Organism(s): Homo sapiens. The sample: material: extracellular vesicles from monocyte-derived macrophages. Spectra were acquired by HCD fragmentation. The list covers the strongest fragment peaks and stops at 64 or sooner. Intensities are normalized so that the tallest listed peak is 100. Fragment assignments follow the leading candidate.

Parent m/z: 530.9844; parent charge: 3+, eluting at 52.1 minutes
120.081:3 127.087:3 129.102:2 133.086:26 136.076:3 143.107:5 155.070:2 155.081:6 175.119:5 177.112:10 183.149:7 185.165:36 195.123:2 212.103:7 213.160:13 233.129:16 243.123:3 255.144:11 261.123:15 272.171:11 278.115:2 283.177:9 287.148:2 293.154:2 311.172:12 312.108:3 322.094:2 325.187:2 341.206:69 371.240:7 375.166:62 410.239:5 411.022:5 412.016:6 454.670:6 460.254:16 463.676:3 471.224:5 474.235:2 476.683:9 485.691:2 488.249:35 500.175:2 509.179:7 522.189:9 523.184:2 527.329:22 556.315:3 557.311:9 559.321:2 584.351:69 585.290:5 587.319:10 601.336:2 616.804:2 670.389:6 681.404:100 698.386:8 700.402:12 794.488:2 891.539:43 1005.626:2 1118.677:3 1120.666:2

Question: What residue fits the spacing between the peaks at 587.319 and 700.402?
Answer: The separation is 113.083, consistent with leucine or isoleucine (L/I) at residue mass 113.084.

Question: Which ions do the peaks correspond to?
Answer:
mz,ion
175.119,y1
272.171,y2
371.240,y3
527.329,y5
584.351,y6
681.404,y7
341.206,y7++
794.488,y8
891.539,y9
1118.677,y11
213.160,b2
587.319,b5
700.402,b6
255.144,y2-NH3
185.165,a2
559.321,a5
127.087,PG-CO internal
155.081,PG internal
212.103,PGG internal
233.129,PY-CO internal
261.123,PY internal
278.115,YN internal
311.172,PGGV internal
325.187,NLP internal
375.166,PYN internal
410.239,PGGVV internal
474.235,VPYN internal
488.249,PYNL internal
698.386,PYNLPL internal
136.076,immonium Y

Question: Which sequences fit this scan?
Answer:
1) IVPYNLPLPGGVVPR, 99%

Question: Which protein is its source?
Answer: Galectin-3 (LGALS3, P17931), residues 115 to 129.

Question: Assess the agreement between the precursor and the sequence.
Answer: The m/z calculates to 530.9837, so the error is +1.3 ppm.

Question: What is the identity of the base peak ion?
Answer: m/z 681.404 is identified as y7, representing the last 7 residues (PGGVVPR), charge 1+.

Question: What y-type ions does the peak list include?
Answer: y1, y2, y3, y5, y6, y7, y8, y9 and y11.